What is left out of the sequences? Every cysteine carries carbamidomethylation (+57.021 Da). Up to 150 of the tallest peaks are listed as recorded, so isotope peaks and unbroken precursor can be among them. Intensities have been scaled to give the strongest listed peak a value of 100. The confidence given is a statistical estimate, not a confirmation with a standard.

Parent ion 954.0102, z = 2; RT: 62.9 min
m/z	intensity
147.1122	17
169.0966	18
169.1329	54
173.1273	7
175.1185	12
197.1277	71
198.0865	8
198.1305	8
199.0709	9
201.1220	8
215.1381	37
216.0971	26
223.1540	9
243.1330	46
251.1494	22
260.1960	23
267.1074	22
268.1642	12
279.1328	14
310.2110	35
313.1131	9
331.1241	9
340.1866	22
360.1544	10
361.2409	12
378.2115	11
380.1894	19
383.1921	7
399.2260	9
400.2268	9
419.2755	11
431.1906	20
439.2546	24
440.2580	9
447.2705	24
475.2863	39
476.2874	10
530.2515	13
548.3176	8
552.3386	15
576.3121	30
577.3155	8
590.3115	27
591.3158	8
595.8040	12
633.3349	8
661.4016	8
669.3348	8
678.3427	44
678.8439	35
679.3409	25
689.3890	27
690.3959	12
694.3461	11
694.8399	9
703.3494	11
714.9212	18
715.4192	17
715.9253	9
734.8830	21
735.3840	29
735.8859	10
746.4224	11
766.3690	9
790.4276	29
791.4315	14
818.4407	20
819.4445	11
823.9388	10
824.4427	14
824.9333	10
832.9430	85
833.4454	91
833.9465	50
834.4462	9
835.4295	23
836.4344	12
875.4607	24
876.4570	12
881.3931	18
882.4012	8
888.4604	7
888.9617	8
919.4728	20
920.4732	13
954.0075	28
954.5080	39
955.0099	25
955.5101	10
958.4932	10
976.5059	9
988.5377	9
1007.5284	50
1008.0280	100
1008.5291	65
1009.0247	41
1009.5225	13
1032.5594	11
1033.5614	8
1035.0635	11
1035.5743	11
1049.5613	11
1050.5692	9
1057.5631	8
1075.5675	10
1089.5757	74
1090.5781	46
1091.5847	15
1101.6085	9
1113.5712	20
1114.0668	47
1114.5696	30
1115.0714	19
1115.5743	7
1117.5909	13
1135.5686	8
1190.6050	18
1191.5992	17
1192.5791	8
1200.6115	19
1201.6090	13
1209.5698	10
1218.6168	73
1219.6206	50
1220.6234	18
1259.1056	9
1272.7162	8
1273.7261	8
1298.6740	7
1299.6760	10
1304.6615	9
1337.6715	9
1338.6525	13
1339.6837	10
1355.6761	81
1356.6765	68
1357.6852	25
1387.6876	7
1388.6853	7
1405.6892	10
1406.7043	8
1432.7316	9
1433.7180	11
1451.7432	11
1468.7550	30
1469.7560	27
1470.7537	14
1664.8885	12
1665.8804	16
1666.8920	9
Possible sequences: {"LEPVLHEGLETVDNTLK": "very high, 99%"}
Monoisotopic mass: 1906.0048 Da
Error: +0.6 ppm
Cleavages seen: 14 of 16
Protein: BPI fold-containing family A member 2 (BPIFA2, Q96DR5)
Organism: Homo sapiens
Order taken from the database: L1-E2, T11-V12
Peak identities: y1 147.1122 | y2 260.1960 | y3 361.2409 | y4 475.2863 | y5 590.3115 | y7 790.4276 | y8 919.4728 | y9 1032.5594 | y10 1089.5757 | y12 1355.6761 | y12^2 678.3427 | y13 1468.7550 | y13^2 734.8830 | y15 1664.8885 | y15^2 832.9430 | b2 243.1330 | b3 340.1866 | b4 439.2546 | b5 552.3386 | b6 689.3890 | b7 818.4407 | b8 875.4607 | b9 988.5377 | b10 1117.5909 | b13 1432.7316 | y12-18 1337.6715 | y12-17 1338.6525 | y12-18^2 669.3348 | y13-17 1451.7432 | y15-18^2 823.9388 | y16-18^2 888.4604 | b11-18 1200.6115 | b12-18 1299.6760 | a2 215.1381 | a6 661.4016 | precursor^2 954.0075 | int(PV-28) 169.1329 | int(TV-28) 173.1273 | int(PV) 197.1277 | int(NT-18) 198.0865 | int(TV) 201.1220 | int(NT) 216.0971 | int(LH-28) 223.1540 | int(LH) 251.1494 | int(HE) 267.1074 | int(PVL) 310.2110 | int(DNT-18) 313.1131 | int(DNT) 331.1241 | int(LHE) 380.1894 | int(PVLH) 447.2705 | int(PVLHE) 576.3121 | int(PVLHEG) 633.3349 | int(PV)+i 198.1305 | b4+i 440.2580 | y4+i 476.2874 | int(PVLHE)+i 577.3155 | y5+i 591.3158 | y12^2+i 678.8439 | y12^2+2i 679.3409 | b6+i 690.3959 | y13^2+i 735.3840 | y13^2+2i 735.8859 | y7+i 791.4315 | b7+i 819.4445 | y15-18^2+i 824.4427 | y15^2+i 833.4454 | y15^2+2i 833.9465 | y15^2+3i 834.4462 | b8+i 876.4570 | y16-18^2+i 888.9617 | y8+i 920.4732 | precursor^2+i 954.5080 | precursor^2+2i 955.0099 | precursor^2+3i 955.5101 | y9+i 1033.5614 | y10+i 1090.5781 | y10+2i 1091.5847 | b11-18+i 1201.6090 | y12+i 1356.6765 | y12+2i 1357.6852 | y13+i 1469.7560 | y13+2i 1470.7537 | y15+i 1665.8804 | y15+2i 1666.8920

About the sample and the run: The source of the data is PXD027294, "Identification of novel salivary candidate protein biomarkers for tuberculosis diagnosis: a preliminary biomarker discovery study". The analysed material came from Homo sapiens. Saliva from people presenting with symptoms suggestive of tuberculosis was profiled by label-free shotgun proteomics to find candidate diagnostic protein biomarkers. Eleven confirmed TB cases were age-matched with eleven patients with other respiratory diseases, and pooled TB and non-TB samples were also run. Salivary proteins methanol/chloroform precipitated, FASP trypsin digestion, C18 desalting; nanoLC C18 (60 min 6-40% acetonitrile gradient) on Q Exactive Orbitrap, top-10 data-dependent acquisition, positive mode. Sample conditions: material: saliva. Digestion enzyme: trypsin. The instrument in this experiment was Q Exactive; ions were fragmented by HCD.